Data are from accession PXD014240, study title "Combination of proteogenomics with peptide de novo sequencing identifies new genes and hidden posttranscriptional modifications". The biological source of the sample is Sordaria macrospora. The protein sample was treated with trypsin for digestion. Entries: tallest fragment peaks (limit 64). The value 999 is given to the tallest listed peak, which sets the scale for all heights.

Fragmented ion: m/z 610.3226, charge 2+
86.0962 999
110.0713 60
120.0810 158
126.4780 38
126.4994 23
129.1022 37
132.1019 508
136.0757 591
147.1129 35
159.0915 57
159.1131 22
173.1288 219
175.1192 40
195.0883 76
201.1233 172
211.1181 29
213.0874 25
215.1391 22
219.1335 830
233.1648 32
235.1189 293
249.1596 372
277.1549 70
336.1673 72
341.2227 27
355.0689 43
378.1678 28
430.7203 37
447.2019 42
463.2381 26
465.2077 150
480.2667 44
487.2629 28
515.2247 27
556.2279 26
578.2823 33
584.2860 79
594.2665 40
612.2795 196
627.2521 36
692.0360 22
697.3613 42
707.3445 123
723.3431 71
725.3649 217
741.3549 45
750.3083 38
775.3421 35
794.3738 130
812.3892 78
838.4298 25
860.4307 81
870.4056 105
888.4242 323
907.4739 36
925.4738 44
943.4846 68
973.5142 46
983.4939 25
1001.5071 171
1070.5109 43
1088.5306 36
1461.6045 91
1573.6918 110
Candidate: YLPHTEFLSL
Estimated probability: 0.99
Chemical formula: C59H86N12O16; Matched intensity: 76%; Bonds covered: 5 of 9; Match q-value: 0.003; Source protein: Uncharacterized protein (SMACR_01567, A0A8S9A1I9); Location: 504-513; Taxon: Sordaria macrospora; Precursor neutral mass: 1218.631 Da; Termini: one end was not made by the enzyme; Order not shown by the fragments: Y1-L2, P3-E6
Peak identities: 86.10 imm L/I, 110.07 imm H, 120.08 imm F, 132.10 y1, 136.08 imm Y, 201.12 y2-H2O, 219.13 y2, 235.12 internal PH, 249.16 a2, 277.15 b2, 336.17 internal PHT, 378.17 internal TEF, 463.24 y8-H2O++, 465.21 internal PHTE, 515.22 internal HTEF, 612.28 internal PHTEF, 723.34 b6-H2O, 725.36 internal PHTEFL, 741.35 b6, 860.43 a7, 870.41 b7-H2O, 888.42 b7, 925.47 y8-H2O, 943.48 y8, 973.51 a8, 983.49 b8-H2O, 1001.51 b8, 1088.53 b9